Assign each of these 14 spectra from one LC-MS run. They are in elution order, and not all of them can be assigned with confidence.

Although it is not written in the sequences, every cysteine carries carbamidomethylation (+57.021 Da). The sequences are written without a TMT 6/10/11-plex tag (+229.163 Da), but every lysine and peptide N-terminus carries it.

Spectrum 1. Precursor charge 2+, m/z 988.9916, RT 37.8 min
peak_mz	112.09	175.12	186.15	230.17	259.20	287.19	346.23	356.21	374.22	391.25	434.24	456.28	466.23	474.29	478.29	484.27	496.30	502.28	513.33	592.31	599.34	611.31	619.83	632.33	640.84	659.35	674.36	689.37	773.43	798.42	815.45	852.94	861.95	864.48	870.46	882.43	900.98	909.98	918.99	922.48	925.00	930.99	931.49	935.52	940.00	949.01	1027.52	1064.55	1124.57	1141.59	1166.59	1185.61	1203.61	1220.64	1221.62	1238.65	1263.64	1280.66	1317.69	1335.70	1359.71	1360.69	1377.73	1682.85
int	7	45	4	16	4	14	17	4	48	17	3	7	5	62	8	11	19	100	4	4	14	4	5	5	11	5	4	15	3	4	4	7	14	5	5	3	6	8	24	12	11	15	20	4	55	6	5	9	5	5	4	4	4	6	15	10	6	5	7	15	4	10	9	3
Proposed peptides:
1) GSQPPPAAESQSS(ph)LRR (0.70)
2) GSQPPPAAESQS(ph)SLRR (0.20)
3) GSQPPPAAES(ph)QSSLRR (0.10)
Same sequence; the site is what is uncertain.
Precursor neutral mass: 1975.969 Da
Identified fragments (best match): b3 502.28, a3 474.29, parent-H3PO4^2+ 940.00, b2 374.22, y1 175.12, a2 346.23, whole tag 230.17, y13-H3PO4^2+ 689.37, b1 287.19, b4 599.34, b3-H2O 484.27, y12-H3PO4^2+ 640.84, y13-H3PO4 1377.73, b9 1064.55, b15-H3PO4^2+ 852.94, Imm-R-NH3 112.09, y12-H3PO4 1280.66, b7 864.48, PPAAE internal 466.23, a1 259.20, y4-H3PO4 513.33, b8 935.52, y11-H3PO4^2+ 592.31, y7-H3PO4 815.45, b2-H2O 356.21, PPPAA internal 434.24

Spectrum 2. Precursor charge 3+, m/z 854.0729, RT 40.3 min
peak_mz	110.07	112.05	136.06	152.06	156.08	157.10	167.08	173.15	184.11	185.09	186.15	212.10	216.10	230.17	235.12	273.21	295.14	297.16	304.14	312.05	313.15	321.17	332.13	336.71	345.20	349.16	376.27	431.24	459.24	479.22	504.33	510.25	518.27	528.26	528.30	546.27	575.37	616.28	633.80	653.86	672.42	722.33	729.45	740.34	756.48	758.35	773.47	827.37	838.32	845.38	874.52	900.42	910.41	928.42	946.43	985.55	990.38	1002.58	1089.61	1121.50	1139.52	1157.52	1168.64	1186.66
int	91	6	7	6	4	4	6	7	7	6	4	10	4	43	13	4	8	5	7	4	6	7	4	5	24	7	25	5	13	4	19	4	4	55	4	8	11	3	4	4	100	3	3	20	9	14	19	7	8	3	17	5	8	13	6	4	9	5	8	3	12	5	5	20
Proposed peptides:
1) DNSPDST(ph)PNHPSQTTPAQK (0.65)
2) DNS(ph)PDSTPNHPSQTTPAQK (0.25)
3) DNSPDS(ph)TPNHPSQTTPAQK (0.10)
Same sequence; the site is what is uncertain.
Precursor neutral mass: 2559.197 Da
Identified fragments (best match): y4 672.42, Imm-H 110.07, b3-H2O 528.26, whole tag 230.17, y1 376.27, b1 345.20, b5-H2O 740.34, y9 1186.66, y2 504.33, y5 773.47, y6 874.52, b5 758.35, b2 459.24, HP internal 235.12, b7-H3PO4 928.42, b9-H3PO4 1139.52, y3 575.37, PN internal 212.10, PSQ-H2O internal 295.14, b3 546.27, y8 1089.61, PNH internal 349.16, PN-CO internal 184.11, b6-H2O 827.37, SP-H2O internal 167.08, SP internal 185.09, PSQ internal 313.15, a2 431.24, y7 1002.58, y9-H2O 1168.64, PAQ internal 297.16, y4^2+ 336.71, SQ internal 216.10, y7-NH3 985.55, SP-CO internal 157.10, a3 518.27, b6 845.38

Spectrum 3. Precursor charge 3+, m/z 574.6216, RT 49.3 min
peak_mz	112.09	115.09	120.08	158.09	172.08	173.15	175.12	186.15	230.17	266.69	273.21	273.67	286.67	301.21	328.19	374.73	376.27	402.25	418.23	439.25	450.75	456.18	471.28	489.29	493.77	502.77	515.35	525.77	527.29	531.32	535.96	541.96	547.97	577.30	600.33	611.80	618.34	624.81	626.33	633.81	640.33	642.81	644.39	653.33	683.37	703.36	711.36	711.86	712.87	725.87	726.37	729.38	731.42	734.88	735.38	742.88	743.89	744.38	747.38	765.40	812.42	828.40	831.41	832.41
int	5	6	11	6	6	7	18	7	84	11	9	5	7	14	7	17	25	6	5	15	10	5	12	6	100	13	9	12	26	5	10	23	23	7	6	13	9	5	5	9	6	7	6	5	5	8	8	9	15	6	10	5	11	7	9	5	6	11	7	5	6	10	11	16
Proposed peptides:
1) ATS(ph)FEESERK (0.95)
Modified residues: phosphorylation on S3
Formula: C65[13C]8H119N16[15N]2O27P
Error: -0.5 ppm
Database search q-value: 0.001
Precursor neutral mass: 1720.843 Da
Identified fragments: whole tag 230.17, y1 376.27, parent-H3PO4^3+ 541.96, y4^2+ 374.73, y5^2+ 439.25, b1 301.21, b3-H3PO4 471.28, y4-NH3 731.42, y2^2+ 266.69, Imm-F 120.08, b4-H3PO4 618.34, y2-NH3 515.35, a1 273.21, y7^2+ 577.30, b5-H3PO4 747.38, y3-NH3 644.39, b2 402.25, Imm-R-NH3 112.09, b9-H3PO4^2+ 624.81

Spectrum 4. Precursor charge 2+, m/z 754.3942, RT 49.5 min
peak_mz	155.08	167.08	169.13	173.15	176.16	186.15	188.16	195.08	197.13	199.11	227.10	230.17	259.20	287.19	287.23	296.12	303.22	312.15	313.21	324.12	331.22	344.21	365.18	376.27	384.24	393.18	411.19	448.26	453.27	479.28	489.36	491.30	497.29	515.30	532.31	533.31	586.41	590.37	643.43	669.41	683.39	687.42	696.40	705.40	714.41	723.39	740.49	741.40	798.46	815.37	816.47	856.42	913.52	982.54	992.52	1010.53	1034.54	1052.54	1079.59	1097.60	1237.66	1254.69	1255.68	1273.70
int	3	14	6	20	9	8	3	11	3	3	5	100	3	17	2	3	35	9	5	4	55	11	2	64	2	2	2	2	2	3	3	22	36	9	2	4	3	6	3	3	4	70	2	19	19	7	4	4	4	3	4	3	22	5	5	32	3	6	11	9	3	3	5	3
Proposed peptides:
1) TPS(ph)PEPVDK (0.90)
2) T(ph)PSPEPVDK (0.05)
Same sequence; the site is what is uncertain.
Modified residues: phosphorylation on S3
Formula: C58[13C]8H109N12[15N]2O23P
Error: +0.1 ppm
Precursor neutral mass: 1506.774 Da
Identified fragments (best match): whole tag 230.17, y4 687.42, y1 376.27, b1 331.22, b3-H3PO4 497.29, a1 303.22, y6 913.52, y2 491.30, parent-H3PO4^2+ 705.40, y8-H3PO4 1079.59, y4^2+ 344.21, PVD internal 312.15, b5-H3PO4 723.39, y3 590.37, PV-CO internal 169.13, PE internal 227.10, y7-H3PO4 982.54, y5 816.47, y5-H2O 798.46, PE-CO internal 199.11, PV internal 197.13, b8-H3PO4 1034.54, y4-H2O 669.41, y6-H2O^2+ 448.26

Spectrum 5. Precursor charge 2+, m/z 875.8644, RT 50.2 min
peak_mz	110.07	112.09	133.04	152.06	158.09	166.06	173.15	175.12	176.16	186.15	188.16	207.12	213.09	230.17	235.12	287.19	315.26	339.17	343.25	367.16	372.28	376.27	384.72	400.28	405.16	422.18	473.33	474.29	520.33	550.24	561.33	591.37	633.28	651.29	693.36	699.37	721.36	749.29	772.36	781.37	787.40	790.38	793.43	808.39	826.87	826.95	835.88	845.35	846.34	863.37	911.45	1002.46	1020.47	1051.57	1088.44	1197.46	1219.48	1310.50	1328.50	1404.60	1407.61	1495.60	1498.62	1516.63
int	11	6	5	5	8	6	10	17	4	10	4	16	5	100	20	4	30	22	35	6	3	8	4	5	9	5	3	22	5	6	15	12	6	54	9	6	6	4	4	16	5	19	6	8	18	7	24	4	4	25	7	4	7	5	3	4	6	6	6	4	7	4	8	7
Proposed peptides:
1) IMSCS(ph)PDTQCSR (0.99)
Modified residues: phosphorylation on S5
Formula: C62[13C]4H113N19[15N]O27PS3
Error: +3.1 ppm
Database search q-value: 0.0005
Precursor neutral mass: 1749.714 Da
Identified fragments: whole tag 230.17, y5 651.29, b1 343.25, a1 315.26, y7 863.37, b2 474.29, b5-H3PO4 790.38, parent-H3PO4^2+ 826.87, y1 175.12, b3 561.33, a4 693.36, y3-NH3 405.16, y1-NH3 158.09, y5-H2O 633.28, y11-H3PO4 1310.50, y4 550.24, b4 721.36, Imm-R-NH3 112.09, PD internal 213.09, y3 422.18, Imm-C(cam) 133.04, y7-H2O 845.35, b7-H3PO4 1002.46, y7-NH3 846.34, y6-NH3 749.29

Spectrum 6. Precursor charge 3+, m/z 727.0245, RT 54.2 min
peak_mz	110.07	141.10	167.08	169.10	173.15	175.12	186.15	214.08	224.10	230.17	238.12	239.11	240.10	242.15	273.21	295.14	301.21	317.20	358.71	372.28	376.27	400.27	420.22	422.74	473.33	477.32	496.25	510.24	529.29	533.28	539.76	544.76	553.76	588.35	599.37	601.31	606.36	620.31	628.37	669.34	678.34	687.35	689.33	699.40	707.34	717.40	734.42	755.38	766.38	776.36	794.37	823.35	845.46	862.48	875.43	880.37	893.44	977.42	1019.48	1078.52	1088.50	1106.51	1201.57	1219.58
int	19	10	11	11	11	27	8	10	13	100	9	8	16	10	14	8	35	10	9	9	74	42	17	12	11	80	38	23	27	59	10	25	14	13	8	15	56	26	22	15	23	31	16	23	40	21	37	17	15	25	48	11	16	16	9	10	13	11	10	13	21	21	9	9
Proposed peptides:
1) STDSSSVS(ph)GSLQQETK (0.90)
2) STDSSSVSGS(ph)LQQETK (0.05)
Same sequence; the site is what is uncertain.
Modified residues: phosphorylation on S8
Formula: C80[13C]8H150N21[15N]2O38P
Error: +2.7 ppm
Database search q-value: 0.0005
Precursor neutral mass: 2178.052 Da
Identified fragments (best match): whole tag 230.17, y2 477.32, y1 376.27, b3 533.28, y3 606.36, b6 794.37, b5 707.34, y4 734.42, b4 620.31, b6-H2O 776.36, y4-NH3 717.40, b10-H3PO4 1106.51, y5-NH3 845.46, b5-H2O 689.33, y5 862.48, a6 766.38, b7 893.44, y3-H2O 588.35, y5-H2O^2+ 422.74, b1 317.20, LQ internal 242.15, b9-H3PO4 1019.48, b7-H2O 875.43, y4-H2O^2+ 358.71

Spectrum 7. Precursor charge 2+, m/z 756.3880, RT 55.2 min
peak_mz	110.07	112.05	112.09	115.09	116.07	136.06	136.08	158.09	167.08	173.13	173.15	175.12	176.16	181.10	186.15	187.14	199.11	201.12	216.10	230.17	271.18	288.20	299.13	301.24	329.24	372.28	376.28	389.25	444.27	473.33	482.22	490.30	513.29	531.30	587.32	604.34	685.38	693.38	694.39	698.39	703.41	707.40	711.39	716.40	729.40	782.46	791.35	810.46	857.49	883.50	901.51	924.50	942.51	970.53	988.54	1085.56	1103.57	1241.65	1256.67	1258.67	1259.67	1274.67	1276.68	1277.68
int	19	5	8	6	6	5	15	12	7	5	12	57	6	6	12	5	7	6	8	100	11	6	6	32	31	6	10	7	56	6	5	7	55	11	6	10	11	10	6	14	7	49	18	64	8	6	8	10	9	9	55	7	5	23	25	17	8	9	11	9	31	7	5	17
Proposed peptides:
1) VDS(ph)PTVNTTLR (0.99)
Modified residues: phosphorylation on S3
Formula: C58[13C]4H108N16[15N]O24P
Error: +1.3 ppm
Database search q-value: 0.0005
Precursor neutral mass: 1510.761 Da
Identified fragments: whole tag 230.17, y1 175.12, b2 444.27, y8 901.51, b3-H3PO4 513.29, parent-H3PO4^2+ 707.40, a1 301.24, b1 329.24, y9-H3PO4 970.53, b5-H3PO4 711.39, y10-H3PO4 1085.56, y1-NH3 158.09, y2-NH3 271.18, b6-H3PO4 810.46, y5 604.34, y8-H2O 883.50, Imm-R-NH3 112.09, NT internal 216.10, b5-H2O 791.35, y6 703.41, b7-H3PO4 924.50, y3 389.25, y4 490.30, PT internal 199.11, y2 288.20, TV internal 201.12, y5-NH3 587.32, PT-H2O internal 181.10, TV-CO internal 173.13

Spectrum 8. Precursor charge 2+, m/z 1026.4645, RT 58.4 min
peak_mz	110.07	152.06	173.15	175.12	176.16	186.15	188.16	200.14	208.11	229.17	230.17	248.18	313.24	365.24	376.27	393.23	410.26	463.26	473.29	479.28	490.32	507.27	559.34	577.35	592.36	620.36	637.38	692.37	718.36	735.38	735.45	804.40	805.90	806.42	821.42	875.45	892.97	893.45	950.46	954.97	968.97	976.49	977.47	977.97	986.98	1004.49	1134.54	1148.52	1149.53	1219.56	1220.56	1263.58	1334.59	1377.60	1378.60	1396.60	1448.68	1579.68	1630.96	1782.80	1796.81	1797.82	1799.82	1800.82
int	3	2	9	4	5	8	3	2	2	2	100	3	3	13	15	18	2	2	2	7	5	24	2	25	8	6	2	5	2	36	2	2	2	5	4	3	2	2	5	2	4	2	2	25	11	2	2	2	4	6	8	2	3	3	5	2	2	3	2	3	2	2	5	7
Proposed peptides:
1) YNLDAS(ph)EEEDSNK (0.99)
Modified residues: phosphorylation on S6
Formula: C77[13C]8H133N18[15N]2O36P
Error: +0.3 ppm
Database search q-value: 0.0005
Precursor neutral mass: 2050.914 Da
Identified fragments: whole tag 230.17, b4 735.38, y3 577.35, b2 507.27, b1 393.23, y1 376.27, a1 365.24, a3 592.36, y9-H3PO4 iso1 1220.56, a2 479.28, y9-H3PO4 1219.56, b3 620.36, y4 692.37, y2 490.32, y6 950.46, b5 806.42, y5 821.42, b6-H3PO4 875.45, y10-H3PO4 1334.59, b10-H3PO4 1377.60, y8-H3PO4 1148.52, y2-NH3 473.29, y3-H2O 559.34, b7-H3PO4 1004.49, parent-H3PO4^2+ 977.47, b4-NH3 718.36

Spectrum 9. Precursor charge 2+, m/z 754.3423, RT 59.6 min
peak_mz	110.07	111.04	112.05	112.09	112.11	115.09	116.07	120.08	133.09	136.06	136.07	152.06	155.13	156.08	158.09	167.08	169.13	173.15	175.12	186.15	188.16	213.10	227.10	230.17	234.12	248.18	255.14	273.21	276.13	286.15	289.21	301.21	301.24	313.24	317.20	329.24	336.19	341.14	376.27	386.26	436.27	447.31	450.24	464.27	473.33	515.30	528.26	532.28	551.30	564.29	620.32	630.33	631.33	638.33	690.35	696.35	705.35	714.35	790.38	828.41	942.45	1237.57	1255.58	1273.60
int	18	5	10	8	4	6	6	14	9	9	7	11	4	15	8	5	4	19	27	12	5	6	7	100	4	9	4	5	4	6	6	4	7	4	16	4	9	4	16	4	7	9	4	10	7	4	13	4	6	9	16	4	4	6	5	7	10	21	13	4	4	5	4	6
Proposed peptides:
1) SFSS(ph)PENFQR (0.99)
Modified residues: phosphorylation on S4
Formula: C60[13C]4H96N16[15N]O23P
Error: -0.4 ppm
Precursor neutral mass: 1506.670 Da
Identified fragments: whole tag 230.17, y1 175.12, b4-H3PO4 620.32, b1 317.20, Imm-F 120.08, y6 790.38, b2 464.27, parent-H3PO4^2+ 705.35, y4 564.29, y1-NH3 158.09, Imm-R-NH3 112.09, a2 436.27, a1 289.21, b3 551.30, y2-NH3 286.15, PEN internal 341.14, y3 450.24

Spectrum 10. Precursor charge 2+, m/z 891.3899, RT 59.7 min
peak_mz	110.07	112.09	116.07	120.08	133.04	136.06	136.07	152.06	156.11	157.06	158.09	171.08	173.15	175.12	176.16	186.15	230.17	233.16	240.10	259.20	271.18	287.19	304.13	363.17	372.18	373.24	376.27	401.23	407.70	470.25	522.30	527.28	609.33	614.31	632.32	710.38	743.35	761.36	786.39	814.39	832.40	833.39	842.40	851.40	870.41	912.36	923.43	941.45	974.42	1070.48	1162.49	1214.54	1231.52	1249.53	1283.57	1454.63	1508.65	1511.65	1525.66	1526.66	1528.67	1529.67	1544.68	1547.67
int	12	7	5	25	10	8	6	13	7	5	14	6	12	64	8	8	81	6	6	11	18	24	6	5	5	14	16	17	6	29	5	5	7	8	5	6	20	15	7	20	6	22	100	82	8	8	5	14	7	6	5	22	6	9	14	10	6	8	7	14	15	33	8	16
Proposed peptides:
1) GNS(ph)GSEACTSSFLR (0.98)
Modified residues: phosphorylation on S3
Formula: C66[13C]4H114N20[15N]O29PS
Error: -0.1 ppm
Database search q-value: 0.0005
Precursor neutral mass: 1780.765 Da
Identified fragments: parent-H3PO4^2+ 842.40, whole tag 230.17, y1 175.12, b3-H3PO4 470.25, Imm-F 120.08, b1 287.19, y11 1214.54, b7-H3PO4 814.39, b6-H3PO4 743.35, y2-NH3 271.18, b2 401.23, a2 373.24, y8 941.45, y1-NH3 158.09, y12-H3PO4 1283.57, a1 259.20, Imm-C(cam) 133.04, b11-H3PO4 1249.53, y7 870.41, b7 912.36, b5-H3PO4 614.31, y5 609.33, Imm-R-NH3 112.09, b8-H3PO4 974.42, y6 710.38, y9 1070.48, y8-H2O 923.43, b10-H3PO4 1162.49, b4-H3PO4 527.28, y4 522.30

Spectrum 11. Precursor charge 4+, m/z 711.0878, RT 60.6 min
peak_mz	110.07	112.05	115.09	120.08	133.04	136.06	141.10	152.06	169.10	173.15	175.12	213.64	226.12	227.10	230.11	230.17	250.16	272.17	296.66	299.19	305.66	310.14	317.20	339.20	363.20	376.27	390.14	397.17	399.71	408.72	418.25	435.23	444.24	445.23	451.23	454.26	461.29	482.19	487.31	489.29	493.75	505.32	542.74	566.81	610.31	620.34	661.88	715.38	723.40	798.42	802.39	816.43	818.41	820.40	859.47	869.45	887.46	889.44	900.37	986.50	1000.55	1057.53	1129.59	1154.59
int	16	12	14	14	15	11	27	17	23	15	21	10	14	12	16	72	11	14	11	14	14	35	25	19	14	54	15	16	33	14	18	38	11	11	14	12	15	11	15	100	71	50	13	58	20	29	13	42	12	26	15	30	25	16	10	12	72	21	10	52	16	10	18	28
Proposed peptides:
1) STAPETAIECTQAPAPAS(ph)EDEK (0.99)
Modified residues: phosphorylation on S18
Formula: C110[13C]8H192N27[15N]2O47PS
Error: +1.0 ppm
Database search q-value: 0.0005
Precursor neutral mass: 2840.322 Da
Identified fragments: b3 489.29, b7 887.46, whole tag 230.17, y7-H3PO4^2+ 493.75, y1 376.27, y7-H3PO4 986.50, y2 505.32, b5 715.38, b6 816.43, y3 620.34, y9-H3PO4 1154.59, AP-CO internal 141.10, b6-H2O 798.42, b1 317.20, y5-H3PO4 818.41, AP internal 169.10, y6-H3PO4 889.44, b2 418.25, b9 1129.59, b8 1000.55, TQ internal 230.11, y2-H2O 487.31, Imm-C(cam) 133.04, CTQ internal 390.14, a3 461.29, y7^2+ 542.74, PE internal 227.10, b7-H2O 869.45, y6-H3PO4^2+ 445.23, a7 859.47, y8-H3PO4 1057.53

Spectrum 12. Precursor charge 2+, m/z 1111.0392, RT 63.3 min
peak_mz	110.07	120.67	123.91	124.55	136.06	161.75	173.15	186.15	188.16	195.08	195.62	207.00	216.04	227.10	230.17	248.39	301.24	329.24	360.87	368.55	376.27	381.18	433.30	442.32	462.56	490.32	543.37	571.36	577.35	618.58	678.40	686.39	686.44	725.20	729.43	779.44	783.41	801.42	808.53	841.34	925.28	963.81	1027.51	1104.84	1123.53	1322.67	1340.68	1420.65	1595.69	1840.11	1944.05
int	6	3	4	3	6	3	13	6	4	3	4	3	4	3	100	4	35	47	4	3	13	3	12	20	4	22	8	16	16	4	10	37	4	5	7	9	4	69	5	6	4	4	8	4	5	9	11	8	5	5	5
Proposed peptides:
1) VLEDDPEAT(ph)YTTSGGK (0.95)
Modified residues: phosphorylation on T9
Formula: C87[13C]8H152N19[15N]2O37P
Error: +1.5 ppm
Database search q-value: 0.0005
Precursor neutral mass: 2220.064 Da
Identified fragments: whole tag 230.17, b5 801.42, b1 329.24, b4 686.39, a1 301.24, y3 490.32, b2 442.32, y4 577.35, b3 571.36, y1 376.27, y2 433.30, y5 678.40, y11-H3PO4 1322.67, y6 779.44, y11 1420.65, a3 543.37, b7 1027.51, b5-H2O 783.41, PE internal 227.10

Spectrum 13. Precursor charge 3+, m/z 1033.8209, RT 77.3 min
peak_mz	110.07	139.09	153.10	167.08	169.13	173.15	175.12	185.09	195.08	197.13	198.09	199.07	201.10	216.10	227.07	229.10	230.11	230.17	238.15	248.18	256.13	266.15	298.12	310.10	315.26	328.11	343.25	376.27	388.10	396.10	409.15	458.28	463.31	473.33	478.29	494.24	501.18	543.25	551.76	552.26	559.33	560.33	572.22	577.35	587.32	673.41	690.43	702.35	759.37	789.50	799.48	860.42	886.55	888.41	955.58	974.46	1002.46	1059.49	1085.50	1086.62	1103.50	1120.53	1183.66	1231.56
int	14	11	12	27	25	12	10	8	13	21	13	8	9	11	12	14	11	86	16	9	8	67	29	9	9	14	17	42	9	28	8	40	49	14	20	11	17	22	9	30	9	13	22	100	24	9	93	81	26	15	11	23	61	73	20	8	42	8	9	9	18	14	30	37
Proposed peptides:
1) IDEDGENTQIEDTEPMS(ph)PVLNSK (0.99)
Modified residues: phosphorylation on S17
Formula: C121[13C]8H210N29[15N]2O52PS
Error: +0.0 ppm
Precursor neutral mass: 3098.441 Da
Identified fragments: y3 577.35, y4 690.43, whole tag 230.17, b4 702.35, b6 888.41, y6 886.55, y2 463.31, y1 376.27, b7 1002.46, b2 458.28, b9 1231.56, y9-H3PO4 1183.66, PMS(ph) internal 396.10, b5 759.37, PV-CO internal 169.13, b3 587.32, a6 860.42, PV internal 197.13, y7-H3PO4 955.58, y7-H3PO4^2+ 478.29, b8 1103.50, b1 343.25, y5 789.50, PM internal 229.10, NT-H2O internal 198.09, y3-NH3 560.33, NT internal 216.10, TQ internal 230.11, y8-H3PO4 1086.62, y4-NH3 673.41, PM-CO internal 201.10, a1 315.26, b8-H2O 1085.50, a7 974.46

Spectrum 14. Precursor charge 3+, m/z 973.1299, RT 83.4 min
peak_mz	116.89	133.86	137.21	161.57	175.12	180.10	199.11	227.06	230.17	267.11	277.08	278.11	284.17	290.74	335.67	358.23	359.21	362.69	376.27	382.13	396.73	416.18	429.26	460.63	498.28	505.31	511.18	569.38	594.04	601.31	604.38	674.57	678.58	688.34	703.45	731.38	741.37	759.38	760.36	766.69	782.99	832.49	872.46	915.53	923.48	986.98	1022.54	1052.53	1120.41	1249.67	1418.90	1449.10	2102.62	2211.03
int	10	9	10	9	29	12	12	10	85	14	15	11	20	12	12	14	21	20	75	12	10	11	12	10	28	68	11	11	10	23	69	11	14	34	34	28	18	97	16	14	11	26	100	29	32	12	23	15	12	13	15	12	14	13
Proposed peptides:
1) EQNSALPTS(ph)SQDEELM(ox)EVVEK (0.40)
2) EQNSALPTSS(ph)QDEELM(ox)EVVEK (0.30)
3) EQNSALPT(ph)SSQDEELM(ox)EVVEK (0.30)
Same sequence; the site is what is uncertain.
Precursor neutral mass: 2916.368 Da
Identified fragments (best match): b6 872.46, b5 759.38, whole tag 230.17, y1 376.27, y3 604.38, y2 505.31, b4 688.34, y4 703.45, y6-CH4SO 915.53, a5 731.38, y5 832.49, b3 601.31, b1 359.21, b5-H2O 741.37, M(ox)E internal 277.08, PT internal 199.11

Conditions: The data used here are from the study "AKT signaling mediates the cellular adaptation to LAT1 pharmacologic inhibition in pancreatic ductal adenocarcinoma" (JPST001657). Material from Homo sapiens was analysed. The study asks how pancreatic cancer cells adapt to pharmacologic inhibition of the amino acid transporter LAT1. MIA PaCa-2 cells were treated with the LAT1 inhibitor JPH203, and a second experiment combined it with the AKT inhibitor MK-2206. Each experiment is one TMT-multiplexed set: the phosphoproteomics set was enriched by IMAC and run as several fractions, and the combination set was run as two runs. The protease used was trypsin. Instrument of acquisition: Q Exactive.